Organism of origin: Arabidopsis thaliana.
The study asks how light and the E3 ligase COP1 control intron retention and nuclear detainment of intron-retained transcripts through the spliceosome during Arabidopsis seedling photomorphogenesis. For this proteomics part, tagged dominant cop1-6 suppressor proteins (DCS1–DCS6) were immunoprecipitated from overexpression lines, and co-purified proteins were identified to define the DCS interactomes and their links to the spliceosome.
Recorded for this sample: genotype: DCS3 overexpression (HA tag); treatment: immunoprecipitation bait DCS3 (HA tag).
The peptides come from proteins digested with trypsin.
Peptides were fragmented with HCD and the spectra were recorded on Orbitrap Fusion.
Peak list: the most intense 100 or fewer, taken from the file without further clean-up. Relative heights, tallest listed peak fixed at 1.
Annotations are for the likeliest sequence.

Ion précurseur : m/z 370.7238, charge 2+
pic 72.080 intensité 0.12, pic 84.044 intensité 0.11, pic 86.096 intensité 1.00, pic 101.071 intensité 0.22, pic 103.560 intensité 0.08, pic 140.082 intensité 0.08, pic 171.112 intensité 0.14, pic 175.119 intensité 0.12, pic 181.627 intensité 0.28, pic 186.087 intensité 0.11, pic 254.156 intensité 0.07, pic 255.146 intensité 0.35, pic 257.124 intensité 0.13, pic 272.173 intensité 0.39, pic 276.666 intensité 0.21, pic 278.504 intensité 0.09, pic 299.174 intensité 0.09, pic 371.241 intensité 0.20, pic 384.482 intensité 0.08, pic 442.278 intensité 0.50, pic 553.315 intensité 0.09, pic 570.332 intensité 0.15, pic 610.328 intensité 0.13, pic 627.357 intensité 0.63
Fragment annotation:
72.080  Imm-V
84.044  Imm-Q-NH3
86.096  Imm-L/I
101.071  Imm-Q
171.112  b2
175.119  y1
186.087  internal GQ
255.146  y2-NH3
257.124  internal GQA
272.173  y2
299.174  b3
442.278  y4
553.315  y5-NH3
570.332  y5
610.328  y6-NH3
627.357  y6
Proposed peptide: LGQAVPR
Certainty: 99%
PTMs: none
Monoisotopic mass: 739.4341 Da
Precursor error: -1.4 ppm
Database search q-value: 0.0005
Measured neutral mass: 739.433 Da
Stretches of unproven order: A4-V5